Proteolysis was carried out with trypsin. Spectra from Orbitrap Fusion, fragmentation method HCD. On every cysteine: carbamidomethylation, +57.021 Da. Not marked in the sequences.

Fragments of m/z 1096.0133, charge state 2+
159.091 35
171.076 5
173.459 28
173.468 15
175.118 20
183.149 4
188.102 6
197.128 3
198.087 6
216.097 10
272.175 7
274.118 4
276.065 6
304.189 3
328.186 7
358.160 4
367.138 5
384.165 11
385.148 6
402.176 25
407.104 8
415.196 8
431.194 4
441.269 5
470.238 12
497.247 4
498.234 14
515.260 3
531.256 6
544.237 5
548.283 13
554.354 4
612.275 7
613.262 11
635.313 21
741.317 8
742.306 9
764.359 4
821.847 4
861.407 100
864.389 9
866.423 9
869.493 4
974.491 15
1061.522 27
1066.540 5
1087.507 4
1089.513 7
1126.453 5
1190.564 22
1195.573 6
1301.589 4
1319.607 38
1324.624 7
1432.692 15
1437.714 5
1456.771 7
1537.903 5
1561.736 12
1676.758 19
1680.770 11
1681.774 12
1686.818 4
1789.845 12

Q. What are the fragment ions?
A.
159.091	imm W
175.118	y1
188.102	a2
198.087	b2-H2O
216.097	b2
274.118	internal SW
358.160	internal IDE
384.165	b3-H2O
385.148	b3-NH3
402.176	b3
415.196	internal WID
497.247	b4-H2O
498.234	b4-NH3
515.260	b4
544.237	internal WIDE
548.283	y4
612.275	b5-H2O
613.262	b5-NH3
635.313	y5
741.317	b6-H2O
742.306	b6-NH3
764.359	y6
861.407	y7
974.491	y8
1061.522	y9
1190.564	y10
1301.589	y11-H2O
1319.607	y11
1432.692	y12
1561.736	y13
1676.758	y14
1789.845	y15

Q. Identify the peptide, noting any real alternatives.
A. QSWIDEIEESLPESPFER
Confidence: 99%